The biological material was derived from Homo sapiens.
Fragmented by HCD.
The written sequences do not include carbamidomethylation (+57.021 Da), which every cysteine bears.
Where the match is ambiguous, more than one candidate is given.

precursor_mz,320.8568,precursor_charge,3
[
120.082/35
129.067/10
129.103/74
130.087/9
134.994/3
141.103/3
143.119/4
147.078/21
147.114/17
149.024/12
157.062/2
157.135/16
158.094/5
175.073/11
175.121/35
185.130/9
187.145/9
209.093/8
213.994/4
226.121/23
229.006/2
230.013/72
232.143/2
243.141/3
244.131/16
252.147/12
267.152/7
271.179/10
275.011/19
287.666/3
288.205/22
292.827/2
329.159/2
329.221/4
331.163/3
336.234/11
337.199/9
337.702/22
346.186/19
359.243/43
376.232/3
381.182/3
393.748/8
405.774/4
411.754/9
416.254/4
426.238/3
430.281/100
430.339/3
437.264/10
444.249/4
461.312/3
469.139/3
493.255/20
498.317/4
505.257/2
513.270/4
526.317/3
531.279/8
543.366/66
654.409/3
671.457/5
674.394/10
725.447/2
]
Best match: SSDKIAALR (99%)
Modifications: none; Formula: C40H73N13O14; Calculated mass: 959.5400 Da; Error: +8.9 ppm; Explained intensity: 47%; From protein: COMM domain-containing protein 8 (COMMD8, Q9NX08); Position in protein: 129-137; Organism: Homo sapiens; Order not fixed by the main ion series: none
Explained peaks:
[
120.082/35 n/a
129.067/10 n/a
129.103/74 n/a
130.087/9 n/a
134.994/3 n/a
141.103/3 n/a
143.119/4 n/a
147.078/21 a2
147.114/17 n/a
149.024/12 n/a
157.062/2 b2-H2O
157.135/16 internal IA-CO
158.094/5 y1-NH3
175.073/11 b2
175.121/35 y1
185.130/9 internal IA
187.145/9 n/a
209.093/8 n/a
213.994/4 n/a
226.121/23 n/a
229.006/2 n/a
230.013/72 n/a
232.143/2 n/a
243.141/3 n/a
244.131/16 internal DK
252.147/12 n/a
267.152/7 n/a
271.179/10 y2-NH3
275.011/19 n/a
287.666/3 n/a
288.205/22 y2
292.827/2 n/a
329.159/2 n/a
329.221/4 n/a
331.163/3 internal SDK
336.234/11 y6^2
337.199/9 n/a
337.702/22 n/a
346.186/19 n/a
359.243/43 y3
376.232/3 n/a
381.182/3 n/a
393.748/8 y7^2
405.774/4 n/a
411.754/9 n/a
416.254/4 n/a
426.238/3 n/a
430.281/100 y4
430.339/3 n/a
437.264/10 y8^2
444.249/4 internal SDKI
461.312/3 n/a
469.139/3 n/a
493.255/20 n/a
498.317/4 n/a
505.257/2 n/a
513.270/4 b5-H2O
526.317/3 n/a
531.279/8 b5
543.366/66 y5
654.409/3 n/a
671.457/5 y6
674.394/10 n/a
725.447/2 n/a
]